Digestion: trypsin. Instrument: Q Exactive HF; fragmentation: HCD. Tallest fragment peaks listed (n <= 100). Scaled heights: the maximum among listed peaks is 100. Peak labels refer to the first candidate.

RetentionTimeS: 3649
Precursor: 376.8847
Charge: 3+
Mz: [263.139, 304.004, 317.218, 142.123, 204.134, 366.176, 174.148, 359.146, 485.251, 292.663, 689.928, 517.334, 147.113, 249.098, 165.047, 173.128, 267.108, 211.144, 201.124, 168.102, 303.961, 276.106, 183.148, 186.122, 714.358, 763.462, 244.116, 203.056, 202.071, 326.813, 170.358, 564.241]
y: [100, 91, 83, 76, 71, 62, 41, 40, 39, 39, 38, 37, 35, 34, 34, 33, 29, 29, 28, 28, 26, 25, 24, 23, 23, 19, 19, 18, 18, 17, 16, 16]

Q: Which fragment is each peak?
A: 147.113 -> y1 +K, 204.134 -> y2 +G, 317.218 -> y3 +L, 517.334 -> y5 +SI, 366.176 -> b3 +VEH, 186.122 -> y2-H2O, 201.124 -> a2

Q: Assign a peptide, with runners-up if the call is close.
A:
- VEHFVSILGK, probability 0.99

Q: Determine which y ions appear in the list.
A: y1, y2, y3 and y5.

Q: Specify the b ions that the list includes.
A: b3.